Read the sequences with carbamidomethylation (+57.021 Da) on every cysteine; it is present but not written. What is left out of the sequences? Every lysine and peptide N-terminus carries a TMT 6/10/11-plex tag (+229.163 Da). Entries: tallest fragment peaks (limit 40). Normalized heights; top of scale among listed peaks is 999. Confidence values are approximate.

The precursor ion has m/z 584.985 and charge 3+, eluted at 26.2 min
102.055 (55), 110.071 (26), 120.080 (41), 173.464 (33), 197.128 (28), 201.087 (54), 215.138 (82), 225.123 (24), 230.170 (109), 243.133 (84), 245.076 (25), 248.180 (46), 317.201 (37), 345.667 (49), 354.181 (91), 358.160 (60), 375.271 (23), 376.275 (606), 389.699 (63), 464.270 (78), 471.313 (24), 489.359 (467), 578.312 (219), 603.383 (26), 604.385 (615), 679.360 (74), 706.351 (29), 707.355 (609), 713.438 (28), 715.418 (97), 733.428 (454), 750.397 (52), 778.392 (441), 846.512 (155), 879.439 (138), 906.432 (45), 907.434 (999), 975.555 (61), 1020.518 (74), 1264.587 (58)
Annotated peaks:
- Imm-E, 102.055
- Imm-F, 120.080
- internal-EA, 201.087
- internal-EL-CO, 215.138
- internal-EL-H2O, 225.123
- intact tag, 230.170
- internal-EL, 243.133
- internal-ED, 245.076
- b1, 317.201
- internal-LED, 358.160
- y1, 376.275
- b2, 464.270
- y2, 489.359
- b3, 578.312
- y3, 604.385
- a4, 679.360
- b4, 707.355
- y4-H2O, 715.418
- y4, 733.428
- a5, 750.397
- b5, 778.392
- y5, 846.512
- a6, 879.439
- b6, 907.434
- y6, 975.555
- b7, 1020.518
- b9, 1264.587
ID: SFNEAELEDLK
Reliability: confident, 99%
Alternative assignments: n/a
Modifications: only the fixed ones | Molecular formula: C72[13C]8H127N15[15N]2O26 | Intensity explained: 92% | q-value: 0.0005 | Source protein: Carboxypeptidase (CTHT_0026440, G0S6J5) | Neutral mass: 1751.933 Da

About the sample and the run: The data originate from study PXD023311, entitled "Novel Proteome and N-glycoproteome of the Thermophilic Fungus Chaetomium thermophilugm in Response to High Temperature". Sample from Thermochaetoides thermophila. Conditions of this sample: strain: CGMCC 3.17990; material: mycelium; medium: CCM medium; time: 3 days growth; temperature: 30, 50 and 55 °C mixed in one TMT set; fraction: 5. Proteins were cut into peptides with trypsin. Spectra were acquired by HCD fragmentation; the instrument was Q Exactive Plus.